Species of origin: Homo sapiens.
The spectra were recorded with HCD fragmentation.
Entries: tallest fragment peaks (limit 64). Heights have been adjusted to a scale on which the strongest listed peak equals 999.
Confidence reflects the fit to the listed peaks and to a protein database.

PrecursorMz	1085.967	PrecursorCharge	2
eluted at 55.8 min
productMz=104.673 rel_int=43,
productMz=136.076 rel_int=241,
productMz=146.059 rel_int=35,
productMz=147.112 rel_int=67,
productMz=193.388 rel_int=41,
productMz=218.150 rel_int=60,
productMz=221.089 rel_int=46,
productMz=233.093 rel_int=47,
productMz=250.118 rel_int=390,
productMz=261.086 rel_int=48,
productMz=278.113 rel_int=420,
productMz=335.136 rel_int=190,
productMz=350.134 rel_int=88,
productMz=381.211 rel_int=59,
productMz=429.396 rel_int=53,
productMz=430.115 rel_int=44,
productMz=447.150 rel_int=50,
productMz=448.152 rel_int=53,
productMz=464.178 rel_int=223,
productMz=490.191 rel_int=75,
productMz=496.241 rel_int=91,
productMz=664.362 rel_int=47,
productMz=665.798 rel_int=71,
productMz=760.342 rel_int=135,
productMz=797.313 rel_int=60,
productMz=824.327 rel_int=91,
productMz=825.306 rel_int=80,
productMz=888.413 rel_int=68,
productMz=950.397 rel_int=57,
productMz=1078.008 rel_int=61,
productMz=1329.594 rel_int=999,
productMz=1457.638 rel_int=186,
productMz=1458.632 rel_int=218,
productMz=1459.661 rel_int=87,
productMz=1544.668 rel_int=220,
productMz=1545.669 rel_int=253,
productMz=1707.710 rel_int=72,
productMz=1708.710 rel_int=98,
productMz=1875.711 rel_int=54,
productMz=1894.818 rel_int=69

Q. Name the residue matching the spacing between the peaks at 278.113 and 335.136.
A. The residue matching the gap of 57.023 is glycine (G), residue mass 57.021.

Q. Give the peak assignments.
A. 1329.594 (y11), 278.113 (b2), 250.118 (a2), 1545.669 (y14 isotope), 136.076 (immonium Y), 464.178 (b4), 1544.668 (y14), 1458.632 (y13 isotope), 335.136 (b3), 1457.638 (y13), 760.342 (y6), 824.327 (b8-H2O), 496.241 (y4), 350.134 (int YGE), 825.306 (b8-NH3), 888.413 (y7), 147.112 (y1), 218.150 (y2), 381.211 (y3), 447.150 (b4-NH3), 261.086 (b2-NH3)

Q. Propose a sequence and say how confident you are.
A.
- NYGEYSGAPSEQQTYDYAK	99%